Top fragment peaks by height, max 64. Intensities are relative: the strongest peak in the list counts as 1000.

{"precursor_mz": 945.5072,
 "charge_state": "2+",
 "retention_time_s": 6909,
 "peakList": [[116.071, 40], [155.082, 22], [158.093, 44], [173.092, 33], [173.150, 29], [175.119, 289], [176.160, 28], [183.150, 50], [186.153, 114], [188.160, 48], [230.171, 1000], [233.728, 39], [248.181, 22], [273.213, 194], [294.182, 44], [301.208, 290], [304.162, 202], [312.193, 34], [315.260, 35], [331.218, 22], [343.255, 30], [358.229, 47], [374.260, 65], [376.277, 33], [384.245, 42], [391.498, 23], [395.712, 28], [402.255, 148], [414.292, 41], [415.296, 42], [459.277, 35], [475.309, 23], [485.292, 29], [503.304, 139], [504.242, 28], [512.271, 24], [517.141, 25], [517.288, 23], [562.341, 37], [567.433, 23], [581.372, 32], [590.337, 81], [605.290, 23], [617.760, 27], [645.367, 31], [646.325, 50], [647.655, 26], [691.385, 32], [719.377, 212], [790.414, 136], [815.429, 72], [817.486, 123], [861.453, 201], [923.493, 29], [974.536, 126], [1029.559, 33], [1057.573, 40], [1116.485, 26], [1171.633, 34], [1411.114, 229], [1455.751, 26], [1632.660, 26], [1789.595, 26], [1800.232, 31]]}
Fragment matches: 175.119 -> y1, 304.162 -> y2, 504.242 -> y4, 605.290 -> y5, 815.429 -> y7, 1029.559 -> y9, 1171.633 -> y11, 301.208 -> b1, 402.255 -> b2, 503.304 -> b3, 590.337 -> b4, 719.377 -> b5, 790.414 -> b6, 861.453 -> b7, 974.536 -> b8, 158.093 -> y1-17, 384.245 -> b2-18, 485.292 -> b3-18, 1057.573 -> b9-18, 273.213 -> a1, 374.260 -> a2, 475.309 -> a3, 562.341 -> a4, 691.385 -> a5, 155.082 -> internal TA-18, 173.092 -> internal TA, 294.182 -> internal LTP-18, 312.193 -> internal LTP, 512.271 -> internal PLTAE, 230.171 -> cleaved tag
Peptide: [+229.1629]-ATTSEAALTPLTAEER
Certainty: 99%
Next best: -
Mods: a TMT 6/10/11-plex tag on the N-terminus | Molecular formula: C77[13C]4H137N20[15N]O30 | Theoretical neutral mass: 1888.9945 Da | Precursor error: +2.8 ppm | Share of listed intensity explained: 72% | Bonds covered: 13 of 15 | Order taken from the database: P10-L11, A13-E14

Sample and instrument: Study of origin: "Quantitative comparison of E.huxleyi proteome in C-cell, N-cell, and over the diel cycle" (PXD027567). Material from Emiliania huxleyi was analysed. Enzyme used for proteolysis: trypsin. The fragmentation method was HCD, and the measurements were made on Q Exactive HF.